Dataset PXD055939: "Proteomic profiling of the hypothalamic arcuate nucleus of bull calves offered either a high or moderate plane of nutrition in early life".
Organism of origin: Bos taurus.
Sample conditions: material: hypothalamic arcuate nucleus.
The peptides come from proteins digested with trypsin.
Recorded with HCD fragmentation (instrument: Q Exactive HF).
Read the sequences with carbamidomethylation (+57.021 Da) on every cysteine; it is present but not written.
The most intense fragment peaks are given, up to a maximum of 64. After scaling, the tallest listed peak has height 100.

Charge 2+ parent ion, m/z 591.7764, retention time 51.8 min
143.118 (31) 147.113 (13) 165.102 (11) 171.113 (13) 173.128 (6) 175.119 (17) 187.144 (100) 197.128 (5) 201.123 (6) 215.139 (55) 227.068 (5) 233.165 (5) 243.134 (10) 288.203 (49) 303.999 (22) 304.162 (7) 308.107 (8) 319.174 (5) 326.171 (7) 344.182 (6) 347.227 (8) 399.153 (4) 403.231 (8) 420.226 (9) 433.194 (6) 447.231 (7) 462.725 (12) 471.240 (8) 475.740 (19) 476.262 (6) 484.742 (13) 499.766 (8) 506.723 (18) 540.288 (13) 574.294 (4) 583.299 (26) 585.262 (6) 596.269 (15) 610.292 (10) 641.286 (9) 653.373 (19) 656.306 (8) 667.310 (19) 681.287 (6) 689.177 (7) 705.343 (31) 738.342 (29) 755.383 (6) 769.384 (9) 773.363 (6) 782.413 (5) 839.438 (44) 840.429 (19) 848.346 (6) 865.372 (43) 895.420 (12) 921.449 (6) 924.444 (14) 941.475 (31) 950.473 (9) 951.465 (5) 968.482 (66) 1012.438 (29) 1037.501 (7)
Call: GLFCNDESIK
Match confidence: secure
Calculated mass: 1181.5387 Da
Error: -0.4 ppm
Intensity explained: 19%
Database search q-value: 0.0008
From protein: Phospholipid phosphatase 1 (PLPP1, Q32KV9)
Location: 37-46
Protein's organism: Bos taurus
Fragment assignments:
ion	m/z
a2	143.12
y1	147.11
b2	171.11
y3	347.23
y7^2	433.19
y8^2	506.72
y6	705.34
y7-NH3	848.35
y7	865.37
y8	1012.44